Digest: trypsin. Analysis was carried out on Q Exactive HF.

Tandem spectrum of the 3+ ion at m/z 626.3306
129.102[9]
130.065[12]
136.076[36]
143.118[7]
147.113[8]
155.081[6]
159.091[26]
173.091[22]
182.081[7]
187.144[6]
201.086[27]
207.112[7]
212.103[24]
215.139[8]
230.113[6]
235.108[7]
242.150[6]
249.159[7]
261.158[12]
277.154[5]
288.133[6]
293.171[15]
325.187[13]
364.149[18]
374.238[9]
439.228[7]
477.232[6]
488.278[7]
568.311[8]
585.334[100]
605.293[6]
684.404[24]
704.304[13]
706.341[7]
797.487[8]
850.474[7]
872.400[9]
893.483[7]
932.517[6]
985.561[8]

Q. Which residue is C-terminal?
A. Lysine, symbol K.

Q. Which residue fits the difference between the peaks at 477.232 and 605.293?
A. The difference is 128.061, which corresponds to glutamine (Q), residue mass 128.059.

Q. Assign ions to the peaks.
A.
  147.11 y1
  261.16 y2
  374.24 y3
  488.28 y4
  585.33 y5
  293.17 y5++
  684.40 y6
  797.49 y7
  985.56 y9
  201.09 b2
  364.15 b3
  477.23 b4
  605.29 b5
  706.34 b6
  129.10 y1-H2O
  568.31 y5-NH3
  173.09 a2
  187.14 int. TL-CO
  212.10 int. PN
  215.14 int. TL
  230.11 int. QT
  242.15 int. LQ
  249.16 int. YL-CO
  277.15 int. YL
  288.13 int. TW
  325.19 int. PNI
  439.23 int. PNIN
  136.08 immonium Y
  159.09 immonium W

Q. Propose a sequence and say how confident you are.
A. AEYLQTWSTLVPNINK
P(correct): 0.99

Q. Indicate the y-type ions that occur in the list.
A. y1, y2, y3, y4, y5, y6, y7 and y9.